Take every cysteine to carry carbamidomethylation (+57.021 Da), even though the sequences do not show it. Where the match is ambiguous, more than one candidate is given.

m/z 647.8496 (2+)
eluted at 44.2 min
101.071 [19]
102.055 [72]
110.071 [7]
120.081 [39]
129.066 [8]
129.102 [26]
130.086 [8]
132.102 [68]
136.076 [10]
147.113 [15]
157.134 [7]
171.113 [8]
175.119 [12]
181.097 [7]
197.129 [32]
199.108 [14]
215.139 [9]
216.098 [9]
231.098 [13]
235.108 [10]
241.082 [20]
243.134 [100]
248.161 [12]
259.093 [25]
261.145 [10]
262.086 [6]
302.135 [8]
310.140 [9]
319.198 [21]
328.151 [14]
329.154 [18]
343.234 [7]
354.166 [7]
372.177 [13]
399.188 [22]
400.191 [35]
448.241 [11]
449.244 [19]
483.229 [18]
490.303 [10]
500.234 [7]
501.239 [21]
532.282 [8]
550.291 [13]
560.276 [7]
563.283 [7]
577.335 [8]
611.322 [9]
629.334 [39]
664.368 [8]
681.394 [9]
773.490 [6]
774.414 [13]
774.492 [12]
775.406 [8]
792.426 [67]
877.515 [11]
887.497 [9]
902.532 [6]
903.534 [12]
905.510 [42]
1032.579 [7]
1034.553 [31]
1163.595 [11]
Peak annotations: y1 (132.102), y2 (261.145), b3 (343.234), b4 (490.303), b5 (577.335), b6 (664.368), b7 (792.426), b8 (905.510), b9 (1034.553), b10 (1163.595), y2-H2O (243.134), y3-H2O (372.177), b7-H2O (774.414), b7-NH3 (775.406), b8-H2O (887.497), a8 (877.515), int. QIEE (500.234), imm Q (101.071), imm E (102.055), imm F (120.081)
Proposed sequence: KTLFSSQIEEL
Est. probability: 0.99
Molecular formula: C58H95N13O20
Error: +2.3 ppm
Matched intensity: 48%
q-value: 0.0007
Protein: Serine (or cysteine) peptidase inhibitor, clade A, member 3K (Serpina3k, A0A0R4J0I1)
Location: 300-310
Species: Mus musculus
Measured neutral mass: 1293.685 Da
Peptide ends: one end was not made by the enzyme

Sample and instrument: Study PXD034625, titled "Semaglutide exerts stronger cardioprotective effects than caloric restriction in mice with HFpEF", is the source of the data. The specimen is from Mus musculus. Recorded for this sample: material: blood plasma. Digest: trypsin. Which fragmentation method? HCD.